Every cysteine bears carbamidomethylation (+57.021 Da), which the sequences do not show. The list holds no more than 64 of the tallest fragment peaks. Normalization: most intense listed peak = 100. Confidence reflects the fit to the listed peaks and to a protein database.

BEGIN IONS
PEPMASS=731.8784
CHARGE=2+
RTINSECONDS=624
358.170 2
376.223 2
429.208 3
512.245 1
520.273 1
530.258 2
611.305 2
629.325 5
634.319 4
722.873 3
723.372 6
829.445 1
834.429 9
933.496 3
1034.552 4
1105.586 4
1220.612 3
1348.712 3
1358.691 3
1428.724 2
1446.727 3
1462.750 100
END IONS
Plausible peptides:
1. NKDATVTVNGSTQK (confidence 0.99)
Theoretical neutral mass: 1461.7423 Da; Share of listed intensity explained: 95%; Source protein: GspD-like type II secretion system secretin protein (Fjoh_0618, A5FMB4); Protein positions: 212-225; Precursor neutral mass: 1461.742 Da; Order not shown by the fragments: T7-V8, G10-S11, T12-K14
Fragment ions:
precursor	1462.750
y8	834.429
precursor-NH3++	723.372
b6	629.325
y11	1105.586
y10	1034.552
y6	634.319
y13	1348.712
y12	1220.612
precursor-H2O++	722.873
y9	933.496
b4	429.208
b3	358.170
b5	530.258
b6-H2O	611.305
y3	376.223
y5	520.273
b5-H2O	512.245
b8	829.445

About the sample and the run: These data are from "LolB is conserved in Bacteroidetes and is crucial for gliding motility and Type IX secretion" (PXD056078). Species of origin: Flavobacterium johnsoniae. Proteins were digested with trypsin. Data were collected on timsTOF Pro.